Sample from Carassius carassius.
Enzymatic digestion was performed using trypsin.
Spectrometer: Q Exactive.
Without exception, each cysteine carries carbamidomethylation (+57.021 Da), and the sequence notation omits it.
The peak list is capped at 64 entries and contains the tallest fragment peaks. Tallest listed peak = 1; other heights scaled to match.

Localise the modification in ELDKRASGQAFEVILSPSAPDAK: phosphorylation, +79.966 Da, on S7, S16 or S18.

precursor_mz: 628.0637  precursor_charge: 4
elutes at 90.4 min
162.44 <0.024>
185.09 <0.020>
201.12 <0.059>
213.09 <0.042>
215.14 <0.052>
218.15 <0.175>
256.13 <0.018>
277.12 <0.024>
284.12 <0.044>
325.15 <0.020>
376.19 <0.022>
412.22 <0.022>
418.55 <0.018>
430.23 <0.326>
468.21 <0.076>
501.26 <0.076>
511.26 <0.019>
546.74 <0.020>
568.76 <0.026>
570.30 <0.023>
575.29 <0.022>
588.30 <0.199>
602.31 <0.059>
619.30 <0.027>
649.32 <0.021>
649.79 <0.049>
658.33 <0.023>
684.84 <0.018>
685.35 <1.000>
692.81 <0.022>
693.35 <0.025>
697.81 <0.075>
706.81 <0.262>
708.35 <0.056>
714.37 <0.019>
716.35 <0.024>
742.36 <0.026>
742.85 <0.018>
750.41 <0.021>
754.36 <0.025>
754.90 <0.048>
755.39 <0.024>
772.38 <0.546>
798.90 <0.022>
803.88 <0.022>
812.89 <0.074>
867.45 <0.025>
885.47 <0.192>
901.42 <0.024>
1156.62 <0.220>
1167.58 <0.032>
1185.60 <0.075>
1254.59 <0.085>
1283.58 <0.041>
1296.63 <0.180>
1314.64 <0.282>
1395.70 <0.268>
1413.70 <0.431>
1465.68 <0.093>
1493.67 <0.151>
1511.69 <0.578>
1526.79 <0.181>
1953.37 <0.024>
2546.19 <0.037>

Judged by b12^2+ at 706.81, y8 at 772.38 and b13 at 1511.69, the fit is to S7 and not to S16. The evidence from y7 at 685.35, y8 at 772.38 and b13 at 1511.69 fits S7 and not S18. The modification is located at S7, i.e. ELDKRAS[Phospho]GQAFEVILSPSAPDAK.

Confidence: 0.99
Annotated peaks: 185.09: internal-SP; 201.12: y2-17; 213.09: internal-PD; 215.14: a2; 218.15: y2; 256.13: internal-PSA; 277.12: internal-FE; 284.12: internal-APD; 376.19: internal-FEV; 412.22: y4-18; 430.23: y4; 468.21: internal-PSAPD; 501.26: y5; 568.76: b10^2+; 588.30: y6; 685.35: y7; 697.81: b12-18^2+; 706.81: b12^2+; 714.37: y14-17^2+; 772.38: y8; 803.88: b14-18^2+; 812.89: b14^2+; 867.45: y9-18; 885.47: y9; 1185.60: b11-98; 1283.58: b11; 1314.64: b12-98; 1413.70: b13-98; 1493.67: b13-18; 1511.69: b13; 1526.79: b14-98